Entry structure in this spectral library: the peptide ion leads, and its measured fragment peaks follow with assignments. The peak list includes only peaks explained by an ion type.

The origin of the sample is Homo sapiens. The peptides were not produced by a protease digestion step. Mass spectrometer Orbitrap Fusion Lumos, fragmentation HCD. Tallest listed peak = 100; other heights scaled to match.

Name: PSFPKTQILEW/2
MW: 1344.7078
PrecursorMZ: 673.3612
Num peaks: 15
120.081 91 imm. F
157.097 21 a2
159.091 16 imm. W
167.082 23 b2-H2O
185.092 46 b2
205.097 52 y1
314.151 30 b3-H2O
316.129 100 y2-H2O
568.347 19 internal-PKTQI
681.430 42 internal-PKTQIL
786.413 31 b7
899.499 55 b8
1012.585 38 b9
1141.628 42 b10
1161.630 27 y9
Assignment confidence: 0.99

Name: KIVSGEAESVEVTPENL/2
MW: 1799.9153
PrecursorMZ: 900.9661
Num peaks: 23
187.108 7 internal-VS
199.108 13 internal-TP
227.103 32 internal-PE
228.133 6 y2-H2O
229.118 11 y2-NH3
246.145 24 y2
341.145 35 internal-PEN
341.254 6 b3
357.178 6 y3-H2O
427.219 6 internal-EVTP
442.194 7 internal-TPEN
454.229 11 y4-H2O
455.214 12 y4-NH3
472.240 100 y4
573.289 29 y5
685.388 6 b7
814.431 13 b8
982.518 8 b10-H2O
1000.533 19 b10
1129.573 34 b11
1228.642 32 b12
1311.683 23 b13-H2O
1329.690 49 b13
Assignment confidence: 0.99

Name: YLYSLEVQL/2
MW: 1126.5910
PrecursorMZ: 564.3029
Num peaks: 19
132.102 82 y1
136.076 100 imm. Y
173.128 18 internal-SL-CO
201.123 28 internal-SL
228.134 51 internal-VQ
229.119 15 internal-EV
242.150 81 y2-H2O
243.134 97 y2-NH3
249.160 89 a2
260.160 41 y2
277.155 59 b2
330.165 16 internal-SLE
346.176 32 internal-LYS-H2O
364.185 19 internal-LYS
493.230 31 internal-YSLE
527.249 32 b4
622.324 21 b5-H2O
751.364 28 b6-H2O
769.376 58 b6
Assignment confidence: 0.98

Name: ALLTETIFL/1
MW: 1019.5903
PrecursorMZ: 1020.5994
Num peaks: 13
120.081 23 imm. F
157.134 19 a2
185.128 57 b2
261.161 18 y2-H2O
279.170 31 y2
298.213 67 b3
314.134 100 internal-TET-H2O
332.145 25 internal-TET
381.249 90 b4-H2O
399.260 29 b4
510.294 49 b5-H2O
611.339 92 b6-H2O
629.352 40 b6
Assignment confidence: 0.99